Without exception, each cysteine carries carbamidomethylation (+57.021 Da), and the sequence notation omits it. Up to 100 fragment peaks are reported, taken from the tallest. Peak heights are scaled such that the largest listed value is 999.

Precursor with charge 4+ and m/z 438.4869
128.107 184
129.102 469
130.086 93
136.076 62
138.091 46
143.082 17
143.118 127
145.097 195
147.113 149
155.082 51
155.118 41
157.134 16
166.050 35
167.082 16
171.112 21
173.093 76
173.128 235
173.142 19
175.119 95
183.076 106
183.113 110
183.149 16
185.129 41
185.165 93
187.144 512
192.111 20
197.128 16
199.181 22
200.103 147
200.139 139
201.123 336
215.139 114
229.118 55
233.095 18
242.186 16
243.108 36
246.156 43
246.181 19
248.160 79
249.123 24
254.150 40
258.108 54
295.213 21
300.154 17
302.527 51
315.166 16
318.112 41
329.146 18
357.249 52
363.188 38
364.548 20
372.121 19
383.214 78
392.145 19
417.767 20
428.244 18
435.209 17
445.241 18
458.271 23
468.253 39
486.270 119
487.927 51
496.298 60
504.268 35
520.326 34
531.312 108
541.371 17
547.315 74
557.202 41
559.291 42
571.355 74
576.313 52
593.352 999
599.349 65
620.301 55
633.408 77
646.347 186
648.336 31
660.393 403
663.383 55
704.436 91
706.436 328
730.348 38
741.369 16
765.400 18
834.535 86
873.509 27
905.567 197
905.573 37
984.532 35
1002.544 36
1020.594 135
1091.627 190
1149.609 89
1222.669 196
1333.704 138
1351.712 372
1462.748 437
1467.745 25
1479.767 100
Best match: VTAQEMADAKLPLHAR
Confidence in the match: 0.99
Theoretical neutral mass: 1749.9196 Da | Precursor error: -0.6 ppm | Intensity explained: 52% | Protein's organism: Nematostella vectensis | Order not fixed by the main ion series: V1-T2
Fragment ions: int TA-CO at 145.097; int TA-H2O at 155.082; int TA at 173.093; a2 at 173.128; y1 at 175.119; b2-H2O at 183.113; y3(2+) at 192.111; int AQ at 200.103; int AK at 200.139; b2 at 201.123; int KL at 242.186; y2 at 246.156; b3-H2O at 254.150; int QE at 258.108; y8(3+) at 302.527; int DAK at 315.166; int MAD at 318.112; int AQE at 329.146; y10(3+) at 364.548; y3 at 383.214; y7(2+) at 417.767; y4 at 496.298; y5 at 593.352; y6 at 706.436; y7 at 834.535; y8 at 905.567; y9 at 1020.594; y10 at 1091.627; y11 at 1222.669; y12-H2O at 1333.704; y12 at 1351.712; y13-NH3 at 1462.748; y13 at 1479.767

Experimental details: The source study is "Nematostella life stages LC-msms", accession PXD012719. Taxon: Nematostella vectensis. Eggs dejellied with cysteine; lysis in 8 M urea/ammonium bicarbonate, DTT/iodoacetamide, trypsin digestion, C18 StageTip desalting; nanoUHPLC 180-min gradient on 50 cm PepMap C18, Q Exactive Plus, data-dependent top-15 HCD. Peptides were produced with trypsin as the protease. Fragments with a clear isotope pattern were recalculated as singly charged ions.